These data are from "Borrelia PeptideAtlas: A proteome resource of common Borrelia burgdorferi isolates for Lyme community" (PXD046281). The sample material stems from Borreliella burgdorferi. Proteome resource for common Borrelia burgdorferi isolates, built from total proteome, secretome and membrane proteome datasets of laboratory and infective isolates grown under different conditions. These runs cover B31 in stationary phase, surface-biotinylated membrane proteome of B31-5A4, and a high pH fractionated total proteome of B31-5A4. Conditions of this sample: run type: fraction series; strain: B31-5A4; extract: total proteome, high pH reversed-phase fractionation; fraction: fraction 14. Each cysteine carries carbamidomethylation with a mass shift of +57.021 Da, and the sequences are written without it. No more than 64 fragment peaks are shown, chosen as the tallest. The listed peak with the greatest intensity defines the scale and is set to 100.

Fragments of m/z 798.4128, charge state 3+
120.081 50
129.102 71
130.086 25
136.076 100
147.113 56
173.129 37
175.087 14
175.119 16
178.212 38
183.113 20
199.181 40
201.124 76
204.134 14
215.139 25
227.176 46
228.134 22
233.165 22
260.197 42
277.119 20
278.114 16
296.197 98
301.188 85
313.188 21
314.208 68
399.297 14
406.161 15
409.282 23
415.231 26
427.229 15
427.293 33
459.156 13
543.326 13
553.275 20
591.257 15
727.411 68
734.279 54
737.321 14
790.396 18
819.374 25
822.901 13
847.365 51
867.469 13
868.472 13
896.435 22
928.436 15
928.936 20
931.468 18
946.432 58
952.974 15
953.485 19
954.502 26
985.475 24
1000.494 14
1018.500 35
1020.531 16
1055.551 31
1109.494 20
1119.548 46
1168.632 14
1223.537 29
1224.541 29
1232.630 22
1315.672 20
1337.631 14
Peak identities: -
Proposed sequence: unassigned
Precursor neutral mass: 2392.217 Da